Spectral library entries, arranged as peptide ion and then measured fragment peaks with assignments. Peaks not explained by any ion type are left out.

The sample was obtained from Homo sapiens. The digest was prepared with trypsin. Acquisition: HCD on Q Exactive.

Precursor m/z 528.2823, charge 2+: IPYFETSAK
84.046 17 immonium E-H2O
84.082 12 immonium K-NH3
86.097 100 immonium L/I
102.057 9 immonium E
120.082 13 immonium F
129.104 19 y1-H2O
130.088 8 y1-NH3
136.077 13 immonium Y
147.115 14 y1
183.151 8 a2
211.147 6 b2
233.131 21 internal PY-CO
261.125 10 internal PY
406.232 6 y4
471.738 34 y8 2+
535.281 6 y5
682.350 27 y6
845.416 19 y7
942.466 14 y8
Match probability: 0.99